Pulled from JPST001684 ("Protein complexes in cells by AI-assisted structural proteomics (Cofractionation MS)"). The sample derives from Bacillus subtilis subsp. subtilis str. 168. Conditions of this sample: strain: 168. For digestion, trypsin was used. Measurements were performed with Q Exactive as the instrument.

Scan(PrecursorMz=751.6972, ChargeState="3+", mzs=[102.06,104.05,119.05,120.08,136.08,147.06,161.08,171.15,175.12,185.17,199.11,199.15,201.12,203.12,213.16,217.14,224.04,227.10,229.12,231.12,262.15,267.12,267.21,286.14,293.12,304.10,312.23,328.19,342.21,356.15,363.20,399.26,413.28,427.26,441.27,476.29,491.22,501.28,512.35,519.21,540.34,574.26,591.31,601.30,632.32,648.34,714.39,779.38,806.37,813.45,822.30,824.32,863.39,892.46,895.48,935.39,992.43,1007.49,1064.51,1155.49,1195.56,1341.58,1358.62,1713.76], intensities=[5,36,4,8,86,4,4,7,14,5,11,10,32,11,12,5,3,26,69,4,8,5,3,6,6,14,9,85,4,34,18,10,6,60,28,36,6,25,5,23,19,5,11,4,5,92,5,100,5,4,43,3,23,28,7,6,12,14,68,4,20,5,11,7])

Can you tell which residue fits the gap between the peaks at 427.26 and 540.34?
The difference is 113.08, which corresponds to leucine or isoleucine (L/I), residue mass 113.08.

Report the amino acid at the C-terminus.
Arginine, R.

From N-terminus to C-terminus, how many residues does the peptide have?
Residues: 20.

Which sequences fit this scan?
VEVVIPEEYMGDIMGDITSR (secure)

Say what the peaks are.
779.38 = y7, 648.34 = y6, 136.08 = Imm-Y, 328.19 = b3, 229.12 = b2, 1064.51 = y10, 427.26 = b4, 476.29 = y4, 104.05 = Imm-M, 356.15 = int. PEE, 201.12 = a2, 892.46 = y8, 441.27 = int. EVVI, 227.10 = int. PE, 519.21 = int. PEEY, 1195.56 = y11, 540.34 = b5, 363.20 = y3, 1007.49 = y9, 175.12 = y1, 304.10 = int. MGD, 213.16 = int. VI, 1358.62 = y12, 199.11 = int. PE-CO, 591.31 = y5, 399.26 = a4, 199.15 = int. VV, 312.23 = int. VVI, 262.15 = y2, 171.15 = int. VV-CO, 1713.76 = y15, 895.48 = b8, 293.12 = int. EY, 286.14 = int. GDI, 102.06 = Imm-E, 512.35 = a5, 185.17 = int. VI-CO

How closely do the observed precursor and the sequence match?
Computed m/z 751.6974, giving -0.3 ppm error.

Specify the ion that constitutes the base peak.
mz=779.38; ion=y7; description=the last 7 residues (MGDITSR), charge 1+

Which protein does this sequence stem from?
Elongation factor G (fusA, P80868), residues 606 to 625.